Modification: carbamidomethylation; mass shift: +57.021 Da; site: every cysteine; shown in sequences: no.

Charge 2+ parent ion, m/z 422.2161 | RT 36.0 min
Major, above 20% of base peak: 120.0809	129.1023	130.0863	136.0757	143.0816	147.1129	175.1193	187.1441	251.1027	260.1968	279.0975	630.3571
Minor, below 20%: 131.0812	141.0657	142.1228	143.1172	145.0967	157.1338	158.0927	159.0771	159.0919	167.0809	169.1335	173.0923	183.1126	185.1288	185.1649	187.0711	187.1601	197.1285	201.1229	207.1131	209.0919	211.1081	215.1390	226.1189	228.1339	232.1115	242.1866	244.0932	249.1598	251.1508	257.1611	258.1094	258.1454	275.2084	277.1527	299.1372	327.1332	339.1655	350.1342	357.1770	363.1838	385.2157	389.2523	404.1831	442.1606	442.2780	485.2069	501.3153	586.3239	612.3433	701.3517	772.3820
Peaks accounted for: 147.1129 (y1 +K) | 260.1968 (y2 +L) | 586.3239 (y4 +YY) | 701.3517 (y5 +D) | 772.3820 (y6 +A) | 143.0816 (b2 +AA) | 258.1094 (b3 +D) | 129.1023 (y1-H2O) | 130.0863 (y1-NH3) | 242.1866 (y2-H2O) | 350.1342 (internal-ADY) | 442.1606 (internal-DYY) | 136.0757 (immonium Y)
Likeliest peptide: AADYYLK (probable)
Modifications: none
Chemical formula: C40H58N8O12
Calculated mass: 842.4174 Da
Mass error: +0.3 ppm
Intensity explained: 50%
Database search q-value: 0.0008
From protein: Uncharacterized protein (TDE_1613, Q73M96)
Measured neutral mass: 842.418 Da
Stretches of unproven order: none

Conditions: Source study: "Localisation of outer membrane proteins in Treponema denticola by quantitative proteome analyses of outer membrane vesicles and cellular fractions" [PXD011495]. Sample source (organism): Treponema denticola ATCC 35405. Experimental condition: strain: ATCC 35405. Protease used: trypsin. The mass spectrometer was Q Exactive.